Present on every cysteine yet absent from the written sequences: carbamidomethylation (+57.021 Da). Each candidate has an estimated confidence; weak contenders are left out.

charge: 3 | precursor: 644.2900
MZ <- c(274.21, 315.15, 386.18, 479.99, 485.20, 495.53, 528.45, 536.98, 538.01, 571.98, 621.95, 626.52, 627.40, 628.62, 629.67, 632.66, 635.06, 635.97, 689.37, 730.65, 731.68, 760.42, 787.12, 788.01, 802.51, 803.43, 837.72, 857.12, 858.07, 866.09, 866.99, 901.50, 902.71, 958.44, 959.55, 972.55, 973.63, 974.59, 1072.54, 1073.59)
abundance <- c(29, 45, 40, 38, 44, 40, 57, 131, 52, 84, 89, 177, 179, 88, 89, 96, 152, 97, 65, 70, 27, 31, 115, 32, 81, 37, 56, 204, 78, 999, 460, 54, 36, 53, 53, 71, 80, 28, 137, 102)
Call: EGGDSGPDSGNTVAGVAGPMR
Assignment confidence: 90%
Mods: none; Elemental formula: C76H123N25O32S; Theoretical neutral mass: 1929.8487 Da; Intensity explained: 21%; Cleavages seen: 5 of 20; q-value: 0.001; From protein: Cancer/testis antigen family 47 member C1 (CT47C1, A0A0U1RQG5); Neutral mass: 1929.848 Da
Explained peaks:
386.18: y3-NH3+
479.99: y10++
485.20: b6-H2O+
536.98: y11++
787.12: y17++
802.51: b9+
803.43: b9+ 13C
901.50: y20++
958.44: y10+
973.63: b11+
974.59: b11+ 13C
1072.54: y11+
1073.59: y11+ 13C

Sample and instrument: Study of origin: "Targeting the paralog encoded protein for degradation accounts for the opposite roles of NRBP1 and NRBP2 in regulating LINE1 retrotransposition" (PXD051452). Taxon: Homo sapiens. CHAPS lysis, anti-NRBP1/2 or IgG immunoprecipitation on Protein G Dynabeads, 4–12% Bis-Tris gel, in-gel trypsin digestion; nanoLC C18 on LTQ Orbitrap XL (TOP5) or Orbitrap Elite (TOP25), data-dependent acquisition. Proteins were digested with trypsin. Fragments were measured at unit resolution, so match them within 0.5 m/z.